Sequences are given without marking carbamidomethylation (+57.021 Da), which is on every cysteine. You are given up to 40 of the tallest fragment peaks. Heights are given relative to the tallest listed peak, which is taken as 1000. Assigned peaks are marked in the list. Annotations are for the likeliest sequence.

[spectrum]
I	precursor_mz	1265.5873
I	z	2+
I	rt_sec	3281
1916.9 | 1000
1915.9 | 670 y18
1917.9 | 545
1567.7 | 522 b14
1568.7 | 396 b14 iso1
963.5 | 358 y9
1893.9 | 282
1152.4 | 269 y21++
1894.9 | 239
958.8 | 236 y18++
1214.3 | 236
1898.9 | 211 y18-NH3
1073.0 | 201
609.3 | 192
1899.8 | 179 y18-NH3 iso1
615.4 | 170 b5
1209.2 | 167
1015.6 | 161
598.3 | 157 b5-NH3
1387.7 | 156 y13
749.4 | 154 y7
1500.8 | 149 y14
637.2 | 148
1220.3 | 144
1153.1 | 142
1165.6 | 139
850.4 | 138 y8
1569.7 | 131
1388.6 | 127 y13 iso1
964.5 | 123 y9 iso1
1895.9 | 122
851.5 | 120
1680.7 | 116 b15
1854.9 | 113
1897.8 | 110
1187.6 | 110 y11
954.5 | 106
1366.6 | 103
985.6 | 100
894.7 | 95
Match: NLCNIPCSALLSSDITASVNCAK with a sodium ion in place of a proton (+21.982 Da) (unlocalised)
Chance of being right: 40%
Observed mass: 2529.160 Da

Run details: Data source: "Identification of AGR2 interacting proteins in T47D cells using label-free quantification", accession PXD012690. The sample was sourced from Homo sapiens. Recorded for this sample: strain: T47D; material: cell lysate pull-down eluate; medium: DMEM high glucose with 10% fetal bovine serum. The peptides result from digestion with trypsin. The instrument was LTQ Orbitrap Velos, and the fragmentation method was CID. Fragment masses are of low resolution, good to about 0.5 m/z.